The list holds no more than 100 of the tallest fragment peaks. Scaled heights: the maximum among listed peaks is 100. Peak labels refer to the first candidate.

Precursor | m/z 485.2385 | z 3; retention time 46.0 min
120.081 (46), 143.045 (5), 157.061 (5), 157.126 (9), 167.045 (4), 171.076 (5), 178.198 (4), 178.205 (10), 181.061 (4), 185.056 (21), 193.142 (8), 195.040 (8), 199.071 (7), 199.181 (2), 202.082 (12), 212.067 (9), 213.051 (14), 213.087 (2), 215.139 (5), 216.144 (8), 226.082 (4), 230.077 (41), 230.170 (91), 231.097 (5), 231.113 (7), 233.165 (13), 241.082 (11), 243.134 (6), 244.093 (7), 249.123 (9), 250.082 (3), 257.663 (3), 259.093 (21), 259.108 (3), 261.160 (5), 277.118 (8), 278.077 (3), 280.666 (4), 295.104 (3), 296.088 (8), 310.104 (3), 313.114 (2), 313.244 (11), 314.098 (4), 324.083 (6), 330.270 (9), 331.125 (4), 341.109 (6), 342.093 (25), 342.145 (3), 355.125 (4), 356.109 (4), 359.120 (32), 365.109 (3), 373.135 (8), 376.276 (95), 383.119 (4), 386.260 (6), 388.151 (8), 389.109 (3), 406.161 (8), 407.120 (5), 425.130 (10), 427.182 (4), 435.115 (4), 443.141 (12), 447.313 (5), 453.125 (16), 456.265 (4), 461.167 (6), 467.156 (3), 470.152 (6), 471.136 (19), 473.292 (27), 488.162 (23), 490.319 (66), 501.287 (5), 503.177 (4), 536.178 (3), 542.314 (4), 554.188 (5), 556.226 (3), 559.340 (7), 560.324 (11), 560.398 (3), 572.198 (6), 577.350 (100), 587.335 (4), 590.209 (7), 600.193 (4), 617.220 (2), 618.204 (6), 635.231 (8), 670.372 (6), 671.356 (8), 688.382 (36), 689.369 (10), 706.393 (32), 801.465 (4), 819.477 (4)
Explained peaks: Imm-F 120.081, a_2 202.082, b_2-H2O 212.067, b_2-NH3 213.051, internal LE-CO 215.139, internal NE-H2O 226.082, b_2 230.077, cleaved tag 230.170, internal EE-CO 231.097, internal FL-CO 233.165, internal EE-H2O 241.082, internal LE 243.134, internal NE 244.093, internal EF-CO 249.123, internal EE 259.093, internal EF-H2O 259.108, internal FL 261.160, internal EF 277.118, y_3-NH3++ 280.666, a_3 331.125, b_3-H2O 341.109, b_3-NH3 342.093, internal NEE-H2O 355.125, b_3 359.120, internal NEE 373.135, y_1 376.276, internal EEF-H2O 388.151, internal EEF 406.161, b_4-H2O 470.152, b_4-NH3 471.136, y_2-NH3 473.292, b_4 488.162, y_2 490.319, y_3-H2O 559.340, y_3-NH3 560.324, y_3 577.350, b_5-H2O 617.220, b_5-NH3 618.204, b_5 635.231, y_4-H2O 688.382, y_4-NH3 689.369, y_4 706.393, y_5-H2O 801.465, y_5 819.477
Putative peptide: DNEEFLESNK[TMT6plex] - confident, 99%
Molecular formula: C59[13C]4H97N14[15N]O24 | Matched intensity: 73% | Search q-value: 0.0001 | Protein match: Ceruloplasmin (Cp, Q61147) | Taxon: Mus musculus | Stretches of unproven order: D1-N2

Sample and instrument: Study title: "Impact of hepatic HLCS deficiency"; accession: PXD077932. Species sampled: Mus musculus. Recorded for this sample: run type: fraction series; material: liver; genotype: Hlcs floxed; time: 24 h fasted; tmt mix: eGFP-injected control and iCre-injected Hlcs liver knockout; fraction: 17. Enzymatic digestion was performed using trypsin. Fragmentation by HCD; spectra measured on Orbitrap Fusion Lumos.